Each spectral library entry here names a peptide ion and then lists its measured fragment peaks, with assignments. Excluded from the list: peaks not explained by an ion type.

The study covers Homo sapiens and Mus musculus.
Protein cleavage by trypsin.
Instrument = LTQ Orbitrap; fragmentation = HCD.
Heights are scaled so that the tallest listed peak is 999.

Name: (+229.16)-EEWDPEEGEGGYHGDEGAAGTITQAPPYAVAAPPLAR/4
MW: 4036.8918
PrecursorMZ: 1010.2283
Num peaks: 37
110.071 74 imm(H)
136.075 82 imm(Y)
175.118 102 y1
230.170 102 intact tag
233.128 105 internal PY-CO
246.155 66 y2
261.123 90 internal PY
332.160 126 internal PYA
358.175 117 internal PPY
359.212 88 b1
429.212 190 internal APPY
488.255 159 b2
528.280 102 internal PPYAV
536.318 142 y5-NH3
553.344 380 y5
599.317 68 internal PPYAVA
611.849 244 y12 2+
624.381 160 y6
674.333 84 b3
695.418 283 y7
789.360 999 b4
794.486 184 y8
865.523 186 y9
958.889 111 b15 2+
1015.454 101 b6
1028.586 122 y10
1051.921 163 b17 2+
1087.440 136 b18 2+
1122.957 70 b19 2+
1125.637 231 y11
1144.497 80 b7
1151.469 65 b20 2+
1192.986 87 b21-H2O 2+
1222.690 559 y12
1330.558 66 b9
1444.601 70 b11
1607.663 88 b12
Estimated confidence: 99%

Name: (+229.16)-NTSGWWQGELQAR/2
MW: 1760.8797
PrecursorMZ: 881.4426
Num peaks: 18
158.092 101 y1-NH3
159.091 185 imm(W)
175.119 376 y1
230.170 999 intact tag
316.218 76 a1
344.213 130 b1
417.265 83 a2
445.260 74 b2
487.298 98 y4
532.292 71 b3
589.314 154 b4
673.361 61 y6
747.397 175 a5
775.391 212 b5
961.471 95 b6
987.497 89 y8
1230.594 74 y10
1275.592 58 b9
Estimated confidence: 99%